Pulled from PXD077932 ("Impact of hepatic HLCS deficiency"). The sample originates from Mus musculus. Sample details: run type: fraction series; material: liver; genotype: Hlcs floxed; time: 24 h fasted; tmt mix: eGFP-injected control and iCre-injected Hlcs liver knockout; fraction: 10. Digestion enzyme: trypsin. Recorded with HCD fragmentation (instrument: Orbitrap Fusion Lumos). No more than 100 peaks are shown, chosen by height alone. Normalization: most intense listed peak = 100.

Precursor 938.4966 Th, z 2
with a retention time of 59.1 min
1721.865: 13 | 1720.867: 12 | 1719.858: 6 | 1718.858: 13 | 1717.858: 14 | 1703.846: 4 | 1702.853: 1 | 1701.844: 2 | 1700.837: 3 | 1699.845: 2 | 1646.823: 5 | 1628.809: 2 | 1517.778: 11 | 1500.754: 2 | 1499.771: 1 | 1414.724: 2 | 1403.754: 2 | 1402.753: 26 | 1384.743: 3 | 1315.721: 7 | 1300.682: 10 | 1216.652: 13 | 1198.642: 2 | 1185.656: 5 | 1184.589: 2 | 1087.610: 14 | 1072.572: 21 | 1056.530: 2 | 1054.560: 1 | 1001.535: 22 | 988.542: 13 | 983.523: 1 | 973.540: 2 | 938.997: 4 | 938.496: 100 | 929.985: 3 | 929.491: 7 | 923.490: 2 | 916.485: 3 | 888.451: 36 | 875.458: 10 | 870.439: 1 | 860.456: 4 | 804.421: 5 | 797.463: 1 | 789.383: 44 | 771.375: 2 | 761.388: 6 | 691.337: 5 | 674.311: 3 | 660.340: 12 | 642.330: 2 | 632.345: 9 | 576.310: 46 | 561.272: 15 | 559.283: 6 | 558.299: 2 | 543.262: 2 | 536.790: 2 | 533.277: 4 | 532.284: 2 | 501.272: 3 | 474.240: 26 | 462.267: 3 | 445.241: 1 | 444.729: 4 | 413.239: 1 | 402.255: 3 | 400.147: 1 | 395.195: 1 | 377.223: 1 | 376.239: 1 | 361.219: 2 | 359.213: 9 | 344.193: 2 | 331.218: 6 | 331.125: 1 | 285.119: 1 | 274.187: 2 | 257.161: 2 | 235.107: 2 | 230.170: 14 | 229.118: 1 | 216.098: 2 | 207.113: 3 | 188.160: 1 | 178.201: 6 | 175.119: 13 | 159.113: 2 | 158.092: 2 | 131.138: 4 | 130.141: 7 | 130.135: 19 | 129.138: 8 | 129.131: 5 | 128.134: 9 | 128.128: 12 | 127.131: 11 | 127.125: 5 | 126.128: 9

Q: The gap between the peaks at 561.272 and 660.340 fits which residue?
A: A residue mass of 99.068, that of valine (V), matches the observed gap of 99.068.

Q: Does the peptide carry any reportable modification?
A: Yes, specifically a TMT 6/10/11-plex tag on the N-terminus.

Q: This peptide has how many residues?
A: 15 residues long.

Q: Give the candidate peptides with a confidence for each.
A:
1. [+229.1629]-EDSVEVLAIDNTSVR | 99%

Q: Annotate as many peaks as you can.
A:
mz,ion
938.496,prec++
576.310,y5
789.383,b5
888.451,b6
474.240,b2
1402.753,y13
1001.535,b7
1072.572,b8
130.135,reporter
561.272,b3
1087.610,y10
230.170,intact tag
1216.652,y11
175.119,y1
988.542,y9
660.340,b4
128.128,reporter
127.131,reporter
1517.778,y14
1300.682,b10
875.458,y8
128.134,reporter
359.213,b1
126.128,reporter
632.345,a4
129.138,reporter
1315.721,y12
130.141,reporter
929.491,prec-H2O++
761.388,a5
331.218,a1
559.283,y5-NH3
127.125,reporter
691.337,y6
1185.656,b9
129.131,reporter
804.421,y7
131.138,reporter
533.277,a3
938.997,prec++ isotope
860.456,a6
1384.743,y13-H2O
462.267,y4
929.985,prec-H2O++ isotope
674.311,y6-NH3
1198.642,y11-H2O
361.219,y3
257.161,y2-NH3
274.187,y2
344.193,y3-NH3
558.299,y5-H2O
158.092,y1-NH3
1403.754,y13 isotope
642.330,b4-H2O
1414.724,b11
543.262,b3-H2O
216.098,internal NT
1500.754,y14-NH3
771.375,b5-H2O
973.540,a7
413.239,internal EVLA
229.118,internal VE
331.125,internal DNT
870.439,b6-H2O
1499.771,y14-H2O
983.523,b7-H2O
1054.560,b8-H2O
445.241,y4-NH3

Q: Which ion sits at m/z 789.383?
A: m/z 789.383 is due to b5, that is, the first 5 residues (EDSVE), charge 1+.